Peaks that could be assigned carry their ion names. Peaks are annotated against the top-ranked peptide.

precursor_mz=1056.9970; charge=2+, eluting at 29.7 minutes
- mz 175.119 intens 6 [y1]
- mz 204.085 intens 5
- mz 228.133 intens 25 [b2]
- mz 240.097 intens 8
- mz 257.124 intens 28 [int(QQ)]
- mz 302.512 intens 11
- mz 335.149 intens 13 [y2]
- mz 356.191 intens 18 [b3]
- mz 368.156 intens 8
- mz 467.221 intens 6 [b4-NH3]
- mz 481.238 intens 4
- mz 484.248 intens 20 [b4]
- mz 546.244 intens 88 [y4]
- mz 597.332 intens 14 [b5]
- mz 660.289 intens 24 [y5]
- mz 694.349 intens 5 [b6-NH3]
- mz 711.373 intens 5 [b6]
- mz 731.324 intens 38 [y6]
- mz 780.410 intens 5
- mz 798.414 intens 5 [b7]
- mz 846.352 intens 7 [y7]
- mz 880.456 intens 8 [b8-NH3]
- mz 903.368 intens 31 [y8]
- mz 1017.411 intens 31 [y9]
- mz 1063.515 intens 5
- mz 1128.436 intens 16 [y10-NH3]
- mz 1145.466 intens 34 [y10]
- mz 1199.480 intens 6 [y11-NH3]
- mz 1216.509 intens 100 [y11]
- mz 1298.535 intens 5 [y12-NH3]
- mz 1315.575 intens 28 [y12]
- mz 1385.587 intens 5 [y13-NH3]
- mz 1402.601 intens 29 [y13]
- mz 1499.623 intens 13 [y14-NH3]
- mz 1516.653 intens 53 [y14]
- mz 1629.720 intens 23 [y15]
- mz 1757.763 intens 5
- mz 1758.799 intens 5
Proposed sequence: VQQQLNSVAQNGDANPNC(+57.02)R
Est. probability: 99%
Formula: C83H137N31O32S | Intensity explained: 92% | Bond coverage: 16 of 18 | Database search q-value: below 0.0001 | Observed mass: 2111.979 Da | Residues whose order the peaks leave open: V1-Q2, P16-N17

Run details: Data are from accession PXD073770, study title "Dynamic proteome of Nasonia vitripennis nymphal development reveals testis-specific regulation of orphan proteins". Source species: Nasonia vitripennis. The sample was digested using trypsin. Acquired on Q Exactive HF.